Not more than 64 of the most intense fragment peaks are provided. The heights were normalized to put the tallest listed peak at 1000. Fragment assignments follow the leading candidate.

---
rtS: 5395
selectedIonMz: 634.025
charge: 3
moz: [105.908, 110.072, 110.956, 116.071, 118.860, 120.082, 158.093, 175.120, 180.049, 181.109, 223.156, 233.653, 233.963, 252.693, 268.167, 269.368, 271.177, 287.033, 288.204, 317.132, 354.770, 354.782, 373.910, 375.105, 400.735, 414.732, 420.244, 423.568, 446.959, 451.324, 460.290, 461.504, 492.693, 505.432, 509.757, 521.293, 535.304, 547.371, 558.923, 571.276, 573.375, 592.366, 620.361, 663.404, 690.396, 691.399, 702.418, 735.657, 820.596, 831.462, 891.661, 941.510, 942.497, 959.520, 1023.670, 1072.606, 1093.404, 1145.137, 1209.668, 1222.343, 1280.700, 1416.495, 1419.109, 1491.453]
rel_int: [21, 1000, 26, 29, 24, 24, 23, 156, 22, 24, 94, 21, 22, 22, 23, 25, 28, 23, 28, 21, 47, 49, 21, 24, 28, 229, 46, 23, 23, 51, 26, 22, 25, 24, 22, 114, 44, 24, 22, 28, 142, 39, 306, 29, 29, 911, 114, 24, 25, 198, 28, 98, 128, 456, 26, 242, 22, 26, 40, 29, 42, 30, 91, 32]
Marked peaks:
110.072 immonium H
691.399 b4+
959.520 y8+
620.361 b3+
1072.606 y9+
414.732 b5++
831.462 y7+
175.120 y1+
573.375 y5+
942.497 y8-NH3+
521.293 b2+
702.418 y6+
941.510 y8-H2O+
420.244 b1+
535.304 b7++
1280.700 y11+
1209.668 y10+
592.366 a3+
663.404 a4+
288.204 y2+
271.177 y2-NH3+
460.290 y4+
158.093 y1-NH3+
Hits:
* (tmtpro)-DTVAHIQEELATLR, 99%
Mods: a TMTpro tag on the N-terminus
Chemical formula: C76[13C]7H139N21[15N]2O27
Monoisotopic mass: 1899.0386 Da
Bond coverage: 12 of 13
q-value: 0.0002
Residues the ladder does not order: A11-T12

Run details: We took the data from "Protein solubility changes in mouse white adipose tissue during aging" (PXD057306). This sample is of Mus musculus origin. The digestion used trypsin. Mass spectrometer: Q Exactive HF. Fragmentation method: HCD.